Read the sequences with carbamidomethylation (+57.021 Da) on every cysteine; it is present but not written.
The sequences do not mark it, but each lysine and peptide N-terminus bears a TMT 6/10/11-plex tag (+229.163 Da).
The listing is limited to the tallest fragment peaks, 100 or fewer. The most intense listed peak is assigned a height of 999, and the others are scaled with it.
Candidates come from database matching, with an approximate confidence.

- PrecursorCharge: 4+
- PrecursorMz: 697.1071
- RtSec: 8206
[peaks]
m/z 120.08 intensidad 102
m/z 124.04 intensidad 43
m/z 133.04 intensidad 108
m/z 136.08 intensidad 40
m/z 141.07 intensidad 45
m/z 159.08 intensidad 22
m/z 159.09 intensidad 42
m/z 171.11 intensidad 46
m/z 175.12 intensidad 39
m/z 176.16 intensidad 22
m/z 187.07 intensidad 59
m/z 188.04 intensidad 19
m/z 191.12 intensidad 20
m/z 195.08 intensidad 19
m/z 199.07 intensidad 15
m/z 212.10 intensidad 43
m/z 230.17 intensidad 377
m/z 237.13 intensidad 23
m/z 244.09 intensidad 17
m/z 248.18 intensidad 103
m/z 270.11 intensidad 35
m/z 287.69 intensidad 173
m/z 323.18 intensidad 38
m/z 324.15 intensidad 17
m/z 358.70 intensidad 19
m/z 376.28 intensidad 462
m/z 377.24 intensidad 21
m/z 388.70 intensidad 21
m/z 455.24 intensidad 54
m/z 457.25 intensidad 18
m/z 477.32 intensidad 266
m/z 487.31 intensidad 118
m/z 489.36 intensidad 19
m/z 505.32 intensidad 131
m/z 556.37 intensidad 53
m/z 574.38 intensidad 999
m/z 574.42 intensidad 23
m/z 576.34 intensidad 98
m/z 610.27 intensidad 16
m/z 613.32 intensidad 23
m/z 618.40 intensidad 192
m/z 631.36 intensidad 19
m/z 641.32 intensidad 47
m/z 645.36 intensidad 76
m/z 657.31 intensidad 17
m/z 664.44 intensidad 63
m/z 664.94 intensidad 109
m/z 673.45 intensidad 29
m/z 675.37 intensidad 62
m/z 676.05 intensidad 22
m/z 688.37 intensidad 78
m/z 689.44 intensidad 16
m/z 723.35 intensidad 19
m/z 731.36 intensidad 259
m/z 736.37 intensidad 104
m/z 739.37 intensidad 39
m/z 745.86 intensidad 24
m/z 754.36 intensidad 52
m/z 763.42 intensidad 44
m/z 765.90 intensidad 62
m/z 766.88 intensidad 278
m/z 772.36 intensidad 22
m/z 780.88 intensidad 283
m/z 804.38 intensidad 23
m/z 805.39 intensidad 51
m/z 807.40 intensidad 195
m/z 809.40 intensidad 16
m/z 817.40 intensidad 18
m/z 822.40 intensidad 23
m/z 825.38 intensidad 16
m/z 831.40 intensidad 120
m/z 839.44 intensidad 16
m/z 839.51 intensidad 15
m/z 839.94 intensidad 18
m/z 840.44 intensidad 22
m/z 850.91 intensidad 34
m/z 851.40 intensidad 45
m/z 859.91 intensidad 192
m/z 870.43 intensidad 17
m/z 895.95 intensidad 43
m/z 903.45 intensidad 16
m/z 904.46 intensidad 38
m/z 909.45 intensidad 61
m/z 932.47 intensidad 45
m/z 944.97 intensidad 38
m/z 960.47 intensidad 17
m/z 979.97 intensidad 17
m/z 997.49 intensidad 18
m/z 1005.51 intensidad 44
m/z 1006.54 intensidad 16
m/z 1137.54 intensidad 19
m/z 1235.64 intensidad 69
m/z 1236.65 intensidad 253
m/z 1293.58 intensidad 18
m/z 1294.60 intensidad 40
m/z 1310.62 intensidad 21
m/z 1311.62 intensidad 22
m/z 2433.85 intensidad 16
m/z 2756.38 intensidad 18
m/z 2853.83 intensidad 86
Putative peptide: FGAACAPTCQM[Oxidation]LATGVACVPTK
ID confidence: 0.90
Precursor error: +5.6 ppm | Explained intensity: 42% | Bonds covered: 10 of 21 | From protein: Mucin-6 (MUC6, Q6W4X9) | Position in protein: 781-802 | Protein's organism: Homo sapiens | Neutral mass: 2784.399 Da | Residues whose order the peaks leave open: G2-A4, C9-C18
Interpreted peaks:
- 574.38: y3
- 376.28: y1
- 230.17: cleaved tag
- 477.32: y2
- 807.40: b6
- 287.69: y3^2
- 133.04: immonium C(cam)
- 736.37: b5
- 120.08: immonium F
- 576.34: b4
- 556.37: y3-H2O
- 932.47: y15-H2O^2
- 1005.51: b8
- 904.46: b7
- 673.45: y4
- 377.24: b1

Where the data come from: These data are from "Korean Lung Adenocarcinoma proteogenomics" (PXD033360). In terms of species, the sample is from Homo sapiens. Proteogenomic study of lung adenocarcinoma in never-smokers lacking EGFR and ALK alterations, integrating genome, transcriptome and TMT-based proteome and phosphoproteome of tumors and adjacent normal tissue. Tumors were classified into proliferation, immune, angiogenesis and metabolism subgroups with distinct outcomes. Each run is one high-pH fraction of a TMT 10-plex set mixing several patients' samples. Digestion of the proteins employed trypsin. Spectra from Q Exactive, fragmentation method HCD.